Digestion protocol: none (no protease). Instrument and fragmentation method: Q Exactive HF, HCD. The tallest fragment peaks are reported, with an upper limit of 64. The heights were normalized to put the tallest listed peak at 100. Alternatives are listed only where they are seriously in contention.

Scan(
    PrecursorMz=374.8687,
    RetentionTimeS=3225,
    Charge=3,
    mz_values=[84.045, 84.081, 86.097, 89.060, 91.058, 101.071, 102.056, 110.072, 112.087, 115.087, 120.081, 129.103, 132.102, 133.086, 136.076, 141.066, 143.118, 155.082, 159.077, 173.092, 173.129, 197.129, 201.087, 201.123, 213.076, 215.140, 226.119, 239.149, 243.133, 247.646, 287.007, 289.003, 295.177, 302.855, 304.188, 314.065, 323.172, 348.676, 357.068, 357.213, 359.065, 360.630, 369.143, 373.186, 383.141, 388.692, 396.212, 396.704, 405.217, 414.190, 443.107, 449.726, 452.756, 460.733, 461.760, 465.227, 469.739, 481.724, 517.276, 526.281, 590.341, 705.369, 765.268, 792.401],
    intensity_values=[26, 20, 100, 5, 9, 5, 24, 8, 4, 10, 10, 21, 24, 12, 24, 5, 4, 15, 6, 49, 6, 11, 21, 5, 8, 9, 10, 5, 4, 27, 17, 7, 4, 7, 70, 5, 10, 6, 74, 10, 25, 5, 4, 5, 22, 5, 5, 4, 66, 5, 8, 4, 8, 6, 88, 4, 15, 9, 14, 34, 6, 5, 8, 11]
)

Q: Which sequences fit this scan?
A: {"AELSDYRRL": "99%"}

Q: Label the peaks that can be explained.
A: {"imm. E-H2O": 84.045, "imm. L/I": 86.097, "imm. E": 102.056, "imm. R-NH3": 112.087, "y1": 132.102, "imm. Y": 136.076, "a2": 173.092, "internal LS-CO": 173.129, "b2": 201.087, "internal LS": 201.123, "internal EL-CO": 215.140, "internal EL": 243.133, "y4²⁺": 304.188, "y6-H2O²⁺": 396.212, "y6-NH3²⁺": 396.704, "y6²⁺": 405.217, "y7-H2O²⁺": 452.756, "y7²⁺": 461.760, "y8-H2O²⁺": 517.276, "y8²⁺": 526.281, "y4-NH3": 590.341, "y5-NH3": 705.369, "y6-NH3": 792.401}